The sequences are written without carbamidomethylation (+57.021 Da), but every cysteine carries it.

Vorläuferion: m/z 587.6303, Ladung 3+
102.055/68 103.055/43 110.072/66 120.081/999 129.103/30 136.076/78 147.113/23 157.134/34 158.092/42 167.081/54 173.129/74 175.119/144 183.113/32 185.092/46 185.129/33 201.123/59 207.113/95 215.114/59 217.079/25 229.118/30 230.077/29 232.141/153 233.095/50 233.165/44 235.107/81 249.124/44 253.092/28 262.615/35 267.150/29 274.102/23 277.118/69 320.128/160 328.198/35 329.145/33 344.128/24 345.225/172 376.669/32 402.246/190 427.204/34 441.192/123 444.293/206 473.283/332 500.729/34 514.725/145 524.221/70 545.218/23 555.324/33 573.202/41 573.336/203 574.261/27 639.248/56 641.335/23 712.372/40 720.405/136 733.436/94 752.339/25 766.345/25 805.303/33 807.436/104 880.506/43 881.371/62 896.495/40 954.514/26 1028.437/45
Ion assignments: 175.12 [y_1+]; 232.14 [y_2+]; 345.23 [y_3+]; 402.25 [y_4+]; 473.28 [y_5+]; 733.44 [y_7+]; 880.51 [y_8+]; 253.09 [b_2+]; 524.22 [b_4+]; 262.62 [b_4++]; 639.25 [b_5+]; 320.13 [b_5++]; 752.34 [b_6+]; 376.67 [b_6++]; 881.37 [b_7+]; 441.19 [b_7++]; 1028.44 [b_8+]; 514.73 [b_8++]; 158.09 [y_1-NH3+]; 215.11 [y_2-NH3+]; 328.20 [y_3-NH3+]; 157.13 [int LA-CO]; 185.13 [int LA]; 201.12 [int N[+0.9840]L-CO]; 229.12 [int N[+0.9840]L]; 249.12 [int EF-CO]; 277.12 [int EF]; 102.06 [immonium E]; 110.07 [immonium H]; 120.08 [immonium F]
Possible identities:
#1 DHRDN[+0.9840]LEFFLAGIGR - 99%
Modifications: deamidation on N5
Share of listed intensity explained: 65%
Bond coverage: 11 of 14
Protein match: Fatty acid synthase (FASN, P49327)
Order taken from the database: D1-H2, R3-D4, F9-L10

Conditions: Organism(s): Homo sapiens. Sample conditions: method: Q Exactive, LC-MS/MS. Protease used: trypsin. The experiment used HCD for fragmentation.